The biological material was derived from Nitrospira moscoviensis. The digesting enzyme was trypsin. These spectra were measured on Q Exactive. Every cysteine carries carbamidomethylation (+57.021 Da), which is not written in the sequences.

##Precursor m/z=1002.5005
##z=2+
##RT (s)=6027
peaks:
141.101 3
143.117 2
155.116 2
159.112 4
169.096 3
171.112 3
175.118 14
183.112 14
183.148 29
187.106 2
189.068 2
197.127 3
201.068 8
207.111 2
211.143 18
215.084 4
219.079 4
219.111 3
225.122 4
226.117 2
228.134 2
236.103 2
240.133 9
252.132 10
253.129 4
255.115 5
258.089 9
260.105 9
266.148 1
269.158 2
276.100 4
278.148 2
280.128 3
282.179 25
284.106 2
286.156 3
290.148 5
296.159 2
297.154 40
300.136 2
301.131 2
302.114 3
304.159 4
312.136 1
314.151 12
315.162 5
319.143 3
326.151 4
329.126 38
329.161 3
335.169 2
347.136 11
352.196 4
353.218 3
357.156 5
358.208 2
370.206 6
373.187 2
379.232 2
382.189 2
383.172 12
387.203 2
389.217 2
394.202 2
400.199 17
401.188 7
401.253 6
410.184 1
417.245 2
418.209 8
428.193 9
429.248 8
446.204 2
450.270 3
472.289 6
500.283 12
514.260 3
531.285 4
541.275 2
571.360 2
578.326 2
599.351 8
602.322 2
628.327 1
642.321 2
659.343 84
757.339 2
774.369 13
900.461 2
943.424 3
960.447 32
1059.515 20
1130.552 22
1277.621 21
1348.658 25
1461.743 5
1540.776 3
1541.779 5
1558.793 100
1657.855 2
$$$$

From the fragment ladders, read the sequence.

Precursor m/z = 1002.5005, charge = 2+, neutral mass = 2002.986 Da.

y ladder, starting at 19.018 for water plus a proton, read from the C-terminus:
y1 175.118: +156.100 = R
y2 304.159: +129.041 = E
y3 417.245: +113.086 = L/I
y4 531.285: +114.040 = N
y5 602.322: +71.037 = A
y6 659.343: +57.021 = G
y7 774.369: +115.026 = D
y8 960.447: +186.078 = W
y9 1059.515: +99.068 = V
y10 1130.552: +71.037 = A
y11 1277.621: +147.069 = F
y12 1348.658: +71.037 = A
y13 1461.743: +113.085 = L/I
y14 1558.793: +97.050 = P
y15 1657.855: +99.062 = V
Step from the final y ion to the whole peptide (MH+): 346.14 = a gap, left open

b-ion ladder, read starting at the N-terminus, from a single proton (1.007):
b ion 260.105: +259.098 = tentatively C(+57.02) + V, or M + Q, order unknown
b ion 347.136: +87.031 = S
b ion 446.204: +99.068 = V

Reading, N- to C-terminus: [gap 259.098]SVPLAFAVWDGANLER (unresolved stretches are given as masses). Leu and Ile weigh the same, so both are written L.

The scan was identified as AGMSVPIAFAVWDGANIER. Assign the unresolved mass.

259.098: AGM, 259.099 by calculation
Peptide mass: 2002.993 Da (calculated).

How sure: very high
Annotation: 143.117 (int AV-CO), 159.112 (int SV-CO), 169.096 (int SV-H2O), 171.112 (int AV), 175.118 (y1), 183.148 (int PI-CO), 187.106 (int SV), 189.068 (int GM), 197.127 (int VP), 201.068 (int MS-H2O), 211.143 (int PI), 219.079 (int MS), 219.111 (int AF), 228.134 (int NI), 258.089 (int GMS-H2O), 260.105 (b3), 276.100 (int GMS), 282.179 (int PIA), 290.148 (int AFA), 302.114 (int WD), 304.159 (y2), 319.143 (a4), 329.126 (b4-H2O), 347.136 (b4), 389.217 (int AFAV), 417.245 (y3), 418.209 (a5), 428.193 (b5-H2O), 429.248 (int PIAF), 446.204 (b5), 500.283 (int PIAFA), 514.260 (y4-NH3), 531.285 (y4), 599.351 (int PIAFAV), 602.322 (y5), 642.321 (y6-NH3), 659.343 (y6), 757.339 (y7-NH3), 774.369 (y7), 943.424 (y8-NH3), 960.447 (y8), 1059.515 (y9), 1130.552 (y10), 1277.621 (y11), 1348.658 (y12), 1461.743 (y13), 1540.776 (y14-H2O), 1541.779 (y14-NH3), 1558.793 (y14), 1657.855 (y15)